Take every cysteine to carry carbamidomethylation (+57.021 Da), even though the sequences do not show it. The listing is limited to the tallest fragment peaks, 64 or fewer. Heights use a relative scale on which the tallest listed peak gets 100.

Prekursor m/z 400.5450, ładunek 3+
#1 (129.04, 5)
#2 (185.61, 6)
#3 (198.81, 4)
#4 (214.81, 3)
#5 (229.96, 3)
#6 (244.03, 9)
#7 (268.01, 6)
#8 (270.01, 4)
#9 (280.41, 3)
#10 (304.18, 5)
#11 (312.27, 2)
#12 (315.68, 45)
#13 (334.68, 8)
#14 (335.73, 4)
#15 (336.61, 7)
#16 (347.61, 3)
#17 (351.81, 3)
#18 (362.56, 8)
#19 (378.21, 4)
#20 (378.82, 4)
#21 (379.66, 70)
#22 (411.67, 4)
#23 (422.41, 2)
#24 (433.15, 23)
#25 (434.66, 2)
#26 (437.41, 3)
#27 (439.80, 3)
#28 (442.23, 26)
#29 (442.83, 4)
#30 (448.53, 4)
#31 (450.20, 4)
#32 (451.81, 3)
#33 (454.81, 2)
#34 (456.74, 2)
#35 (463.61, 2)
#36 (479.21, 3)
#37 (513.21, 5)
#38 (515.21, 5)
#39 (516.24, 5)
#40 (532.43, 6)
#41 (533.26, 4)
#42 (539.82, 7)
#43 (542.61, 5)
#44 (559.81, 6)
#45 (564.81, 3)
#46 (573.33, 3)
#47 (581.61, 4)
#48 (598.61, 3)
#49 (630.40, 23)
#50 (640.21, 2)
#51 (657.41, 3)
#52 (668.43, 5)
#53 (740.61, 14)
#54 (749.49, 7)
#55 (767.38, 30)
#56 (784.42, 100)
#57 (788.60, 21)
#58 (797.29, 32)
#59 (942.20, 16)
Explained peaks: y2 304.18, y3 433.15, y6++ 379.66, y7++ 437.41, y9++ 564.81, b4 442.23, b6 668.43, b6++ 334.68, b7 767.38, b9++ 513.21
Candidate: AVRDPEVEER
Confidence in the match: 99%
Lower-ranked matches: none close
Calculated monoisotopic mass: 1198.5942 Da; Error: +15.8 ppm; Matched intensity: 30%; Bond coverage: 7 of 9; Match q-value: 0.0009; Measured neutral mass: 1198.613 Da; Residues the ladder does not order: V2-R3, P5-E6

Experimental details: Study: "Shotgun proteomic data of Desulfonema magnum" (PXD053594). In terms of species, the sample is from Desulfonema magnum str. Montpellier. Proteolytic enzyme: trypsin. Which instrument? Bruker Daltonics amaZon series. Low-resolution MS/MS; allow 0.5 m/z on fragment masses.